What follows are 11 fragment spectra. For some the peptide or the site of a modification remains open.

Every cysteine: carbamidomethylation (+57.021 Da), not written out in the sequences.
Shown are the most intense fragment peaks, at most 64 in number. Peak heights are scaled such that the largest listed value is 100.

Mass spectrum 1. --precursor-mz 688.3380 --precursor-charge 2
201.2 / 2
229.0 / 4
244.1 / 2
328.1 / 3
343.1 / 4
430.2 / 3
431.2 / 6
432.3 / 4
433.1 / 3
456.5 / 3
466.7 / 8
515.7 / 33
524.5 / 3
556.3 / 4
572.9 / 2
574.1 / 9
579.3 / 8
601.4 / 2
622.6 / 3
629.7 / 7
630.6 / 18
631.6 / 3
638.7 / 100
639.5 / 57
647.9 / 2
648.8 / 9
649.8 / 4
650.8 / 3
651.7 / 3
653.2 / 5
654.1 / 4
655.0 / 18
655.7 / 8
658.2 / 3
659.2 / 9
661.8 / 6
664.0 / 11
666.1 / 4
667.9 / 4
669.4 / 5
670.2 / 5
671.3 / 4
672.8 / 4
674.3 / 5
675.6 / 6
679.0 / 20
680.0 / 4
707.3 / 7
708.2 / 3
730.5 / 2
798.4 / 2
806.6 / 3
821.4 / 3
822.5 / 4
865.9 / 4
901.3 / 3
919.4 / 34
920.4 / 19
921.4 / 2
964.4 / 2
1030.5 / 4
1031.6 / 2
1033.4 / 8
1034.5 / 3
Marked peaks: -
Best hit: unidentified

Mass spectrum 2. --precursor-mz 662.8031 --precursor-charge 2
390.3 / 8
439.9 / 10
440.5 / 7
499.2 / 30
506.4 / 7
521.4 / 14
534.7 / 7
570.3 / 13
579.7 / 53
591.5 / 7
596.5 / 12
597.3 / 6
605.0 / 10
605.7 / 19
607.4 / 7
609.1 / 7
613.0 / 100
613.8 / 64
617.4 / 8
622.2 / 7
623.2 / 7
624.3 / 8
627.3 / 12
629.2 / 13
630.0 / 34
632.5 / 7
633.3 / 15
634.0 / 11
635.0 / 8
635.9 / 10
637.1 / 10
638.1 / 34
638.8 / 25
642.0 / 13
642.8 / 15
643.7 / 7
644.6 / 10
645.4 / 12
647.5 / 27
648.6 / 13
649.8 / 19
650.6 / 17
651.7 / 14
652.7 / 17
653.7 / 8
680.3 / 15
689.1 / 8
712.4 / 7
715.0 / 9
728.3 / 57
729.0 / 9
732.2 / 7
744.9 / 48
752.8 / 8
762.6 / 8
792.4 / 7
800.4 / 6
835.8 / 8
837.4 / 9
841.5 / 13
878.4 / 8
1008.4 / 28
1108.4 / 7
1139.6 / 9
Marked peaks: 390.3 (y3 +NEK), 728.3 (y6 +PQL), 841.5 (y7 +L), 1008.4 (y8 +S[Phospho]), 1139.6 (y9 +M), 570.3 (y9++), 605.7 (y10++ +A), 521.4 (y9-H3PO4++), 499.2 (b5-H3PO4), 837.4 (b8-H3PO4)
Best hit: NAMS[Phospho]LPQLNEK, 95%
Calculated monoisotopic mass: 1323.5894 Da
Precursor error: +1.7 ppm
Source protein: Cdc42 effector protein 4 (Cdc42ep4, Q9JM96)
Location: 113-123
Species: Mus musculus

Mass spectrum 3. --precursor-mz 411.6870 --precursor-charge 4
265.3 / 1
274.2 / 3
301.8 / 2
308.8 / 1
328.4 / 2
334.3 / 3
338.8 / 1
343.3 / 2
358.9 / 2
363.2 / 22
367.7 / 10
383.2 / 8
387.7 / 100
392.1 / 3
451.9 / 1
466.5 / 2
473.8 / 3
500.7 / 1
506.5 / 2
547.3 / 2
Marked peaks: -
Best hit: not identified

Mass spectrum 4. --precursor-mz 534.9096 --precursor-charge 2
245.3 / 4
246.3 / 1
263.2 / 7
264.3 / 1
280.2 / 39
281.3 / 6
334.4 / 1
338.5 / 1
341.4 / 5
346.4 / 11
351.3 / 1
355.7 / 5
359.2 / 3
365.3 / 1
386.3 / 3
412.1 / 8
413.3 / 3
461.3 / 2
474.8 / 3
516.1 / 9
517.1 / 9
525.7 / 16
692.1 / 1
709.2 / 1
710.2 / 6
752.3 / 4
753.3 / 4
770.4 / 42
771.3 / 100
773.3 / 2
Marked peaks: -
Best hit: none found

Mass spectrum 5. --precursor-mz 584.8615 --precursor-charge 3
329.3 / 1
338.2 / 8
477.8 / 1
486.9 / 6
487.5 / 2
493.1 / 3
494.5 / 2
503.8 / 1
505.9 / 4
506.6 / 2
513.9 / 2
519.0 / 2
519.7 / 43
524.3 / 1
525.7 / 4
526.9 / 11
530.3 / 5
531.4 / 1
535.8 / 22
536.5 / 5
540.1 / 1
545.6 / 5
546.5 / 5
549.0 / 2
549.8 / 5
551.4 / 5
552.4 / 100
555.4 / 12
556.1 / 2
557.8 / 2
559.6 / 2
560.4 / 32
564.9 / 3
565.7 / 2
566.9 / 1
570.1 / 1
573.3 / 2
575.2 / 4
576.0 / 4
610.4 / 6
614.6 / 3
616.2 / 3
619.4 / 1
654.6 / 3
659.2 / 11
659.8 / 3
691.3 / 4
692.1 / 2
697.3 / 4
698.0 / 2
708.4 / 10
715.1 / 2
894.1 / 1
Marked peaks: -
Best hit: no peptide assigned

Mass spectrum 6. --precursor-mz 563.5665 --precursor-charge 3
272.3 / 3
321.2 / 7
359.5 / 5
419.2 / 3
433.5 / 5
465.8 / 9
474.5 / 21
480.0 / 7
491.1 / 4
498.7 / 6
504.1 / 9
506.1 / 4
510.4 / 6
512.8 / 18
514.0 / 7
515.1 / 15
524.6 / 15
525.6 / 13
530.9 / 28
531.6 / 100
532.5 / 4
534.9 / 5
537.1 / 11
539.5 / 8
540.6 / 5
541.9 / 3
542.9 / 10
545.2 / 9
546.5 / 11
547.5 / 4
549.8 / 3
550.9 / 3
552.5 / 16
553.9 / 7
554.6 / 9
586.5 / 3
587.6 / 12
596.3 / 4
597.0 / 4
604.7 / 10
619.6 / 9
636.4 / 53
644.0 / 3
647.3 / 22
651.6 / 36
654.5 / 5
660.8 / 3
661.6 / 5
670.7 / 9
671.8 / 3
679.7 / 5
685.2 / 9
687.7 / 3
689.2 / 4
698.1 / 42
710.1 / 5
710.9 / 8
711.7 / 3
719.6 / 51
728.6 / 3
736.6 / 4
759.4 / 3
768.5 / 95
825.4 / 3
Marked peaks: -
Best hit: unassigned

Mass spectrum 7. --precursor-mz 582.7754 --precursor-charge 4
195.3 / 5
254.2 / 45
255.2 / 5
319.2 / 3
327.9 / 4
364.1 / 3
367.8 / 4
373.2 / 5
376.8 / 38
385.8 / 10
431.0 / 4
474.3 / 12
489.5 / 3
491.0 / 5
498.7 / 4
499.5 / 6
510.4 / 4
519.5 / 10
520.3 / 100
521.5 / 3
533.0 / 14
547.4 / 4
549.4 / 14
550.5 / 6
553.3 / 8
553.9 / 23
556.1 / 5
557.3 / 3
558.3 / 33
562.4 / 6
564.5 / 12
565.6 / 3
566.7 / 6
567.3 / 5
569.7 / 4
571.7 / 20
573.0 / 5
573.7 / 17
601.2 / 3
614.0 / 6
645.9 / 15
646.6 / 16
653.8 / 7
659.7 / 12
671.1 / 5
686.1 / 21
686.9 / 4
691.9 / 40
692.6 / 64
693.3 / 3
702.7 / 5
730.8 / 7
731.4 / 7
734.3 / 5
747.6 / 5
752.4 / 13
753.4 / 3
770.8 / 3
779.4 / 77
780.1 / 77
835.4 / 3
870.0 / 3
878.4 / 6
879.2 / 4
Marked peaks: -
Best hit: unknown

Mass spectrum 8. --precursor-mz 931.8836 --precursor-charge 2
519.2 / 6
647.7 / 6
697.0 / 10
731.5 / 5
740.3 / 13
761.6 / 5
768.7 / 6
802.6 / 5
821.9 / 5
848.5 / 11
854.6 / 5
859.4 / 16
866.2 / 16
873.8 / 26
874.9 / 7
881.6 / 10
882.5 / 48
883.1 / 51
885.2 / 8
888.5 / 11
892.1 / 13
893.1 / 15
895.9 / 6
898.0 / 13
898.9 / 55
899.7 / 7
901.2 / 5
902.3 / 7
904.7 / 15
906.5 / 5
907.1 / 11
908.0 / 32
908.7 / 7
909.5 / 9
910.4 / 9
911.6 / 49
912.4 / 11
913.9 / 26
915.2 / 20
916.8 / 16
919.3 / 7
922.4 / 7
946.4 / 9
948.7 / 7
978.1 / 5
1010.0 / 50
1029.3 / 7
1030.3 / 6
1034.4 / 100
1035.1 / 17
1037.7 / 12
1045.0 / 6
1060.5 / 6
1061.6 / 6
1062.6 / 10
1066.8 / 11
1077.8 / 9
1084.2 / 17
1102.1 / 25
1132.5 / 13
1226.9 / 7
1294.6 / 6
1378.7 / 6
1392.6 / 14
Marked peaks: 802.6 (y8), 859.4 (y9 +G), 946.4 (y10 +S), 1132.5 (y12 +SV), 1392.6 (y14 +PY), 697.0 (y14++), 740.3 (y15++ +S), 821.9 (y16++ +Y), 848.5 (y10-H3PO4), 1034.4 (y12-H3PO4), 1294.6 (y14-H3PO4), 854.6 (y17-H3PO4++), 883.1 (precursor-H3PO4++)
Best hit: GYYSPYSVSGSGS[Phospho]TAGSR, 35%; GYYSPYSVSGS[Phospho]GSTAGSR, 25%; GYYSPYSVSGSGST[Phospho]AGSR, 15%; GYYSPYSVSGSGSTAGS[Phospho]R, 10%
Source protein: Plectin (Plec, Q9QXS1)
Location: 4617-4634
Species: Mus musculus

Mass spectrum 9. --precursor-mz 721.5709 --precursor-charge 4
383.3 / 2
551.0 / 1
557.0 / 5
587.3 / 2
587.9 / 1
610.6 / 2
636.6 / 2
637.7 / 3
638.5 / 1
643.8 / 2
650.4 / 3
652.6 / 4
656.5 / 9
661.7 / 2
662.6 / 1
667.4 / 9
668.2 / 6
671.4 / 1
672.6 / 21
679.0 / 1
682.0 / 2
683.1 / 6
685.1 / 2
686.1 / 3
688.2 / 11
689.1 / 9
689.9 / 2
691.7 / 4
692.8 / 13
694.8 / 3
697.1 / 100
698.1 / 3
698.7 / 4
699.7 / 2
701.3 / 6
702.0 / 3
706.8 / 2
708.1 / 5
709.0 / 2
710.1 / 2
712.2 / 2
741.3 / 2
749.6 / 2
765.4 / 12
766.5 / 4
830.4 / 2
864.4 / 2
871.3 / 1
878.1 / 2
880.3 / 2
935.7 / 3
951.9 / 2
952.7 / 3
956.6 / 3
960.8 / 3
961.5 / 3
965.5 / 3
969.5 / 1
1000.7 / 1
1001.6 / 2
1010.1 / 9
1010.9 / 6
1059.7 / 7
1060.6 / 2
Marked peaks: -
Best hit: unidentified

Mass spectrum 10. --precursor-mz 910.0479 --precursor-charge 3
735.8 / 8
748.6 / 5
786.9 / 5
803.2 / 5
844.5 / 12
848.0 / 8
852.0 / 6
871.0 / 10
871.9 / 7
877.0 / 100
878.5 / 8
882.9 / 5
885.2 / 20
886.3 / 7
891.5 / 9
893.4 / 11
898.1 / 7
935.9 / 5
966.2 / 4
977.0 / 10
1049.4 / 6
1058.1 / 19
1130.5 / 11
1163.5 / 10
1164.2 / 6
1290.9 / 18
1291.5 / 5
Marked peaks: -
Best hit: unknown

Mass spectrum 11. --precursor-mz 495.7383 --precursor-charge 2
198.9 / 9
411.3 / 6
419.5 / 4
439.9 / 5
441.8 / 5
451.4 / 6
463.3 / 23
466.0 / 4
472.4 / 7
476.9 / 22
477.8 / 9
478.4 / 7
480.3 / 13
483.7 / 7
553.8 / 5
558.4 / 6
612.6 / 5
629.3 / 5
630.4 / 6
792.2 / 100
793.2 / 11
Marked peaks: 411.3 (y3 +S[Phospho]PK), 558.4 (y4 +F), 629.3 (y5 +A), 792.2 (y6 +Y), 198.9 (b2 +VV), 793.2 (y6 13C)
Best hit: VVYAFS[Phospho]PK, 85%
Calculated monoisotopic mass: 989.4623 Da
Precursor error: -0.3 ppm
Source protein: Rho GTPase-activating protein 32 (Arhgap32, Q811P8)
Location: 887-894
Species: Mus musculus

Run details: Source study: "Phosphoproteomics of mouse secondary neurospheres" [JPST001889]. Taxonomy: Mus musculus. Proteins extracted from secondary neurospheres, digested, phosphopeptides enriched by HAMMOC (hydroxy acid-modified metal oxide chromatography), label-free nanoLC-MS/MS on LTQ Orbitrap, Mascot search, phosphopeptide peak areas clustered. The proteins had been digested by trypsin. Run on LTQ Orbitrap. Fragments were measured at unit resolution, so match them within 0.5 m/z.